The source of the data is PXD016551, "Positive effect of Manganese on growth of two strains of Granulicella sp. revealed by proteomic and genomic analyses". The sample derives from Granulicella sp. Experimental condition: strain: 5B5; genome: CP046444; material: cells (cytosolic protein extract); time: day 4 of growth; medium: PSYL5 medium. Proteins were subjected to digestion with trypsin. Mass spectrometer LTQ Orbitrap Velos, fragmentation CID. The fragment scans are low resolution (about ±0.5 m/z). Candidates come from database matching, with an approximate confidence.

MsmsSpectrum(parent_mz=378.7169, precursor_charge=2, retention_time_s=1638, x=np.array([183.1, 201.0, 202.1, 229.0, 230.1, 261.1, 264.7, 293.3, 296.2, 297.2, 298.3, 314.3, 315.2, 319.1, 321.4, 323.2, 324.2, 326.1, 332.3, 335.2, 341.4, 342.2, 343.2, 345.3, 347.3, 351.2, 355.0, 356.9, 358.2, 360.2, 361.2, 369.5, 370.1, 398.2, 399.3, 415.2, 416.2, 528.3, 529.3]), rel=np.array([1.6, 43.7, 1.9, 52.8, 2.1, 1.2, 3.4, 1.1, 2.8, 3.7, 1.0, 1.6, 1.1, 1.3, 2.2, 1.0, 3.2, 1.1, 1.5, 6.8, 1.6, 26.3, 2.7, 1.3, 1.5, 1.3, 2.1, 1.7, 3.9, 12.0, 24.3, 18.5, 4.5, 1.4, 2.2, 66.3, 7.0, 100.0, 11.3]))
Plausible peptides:
* DLIGPGGK | 99%
PTMs: none
Formula: C33H57N9O11
Calculated monoisotopic mass: 755.4178 Da
Intensity explained: 80%
Order not fixed by the main ion series: D1-L2, P5-K8
Assigned peaks: 201.0: a2, 229.0: b2, 264.7: y6^2+, 324.2: b3-H2O, 342.2: b3, 358.2: y4, 369.5: precursor-H2O^2+, 399.3: b4, 415.2: y5, 416.2: y5 isotope, 528.3: y6, 529.3: y6 isotope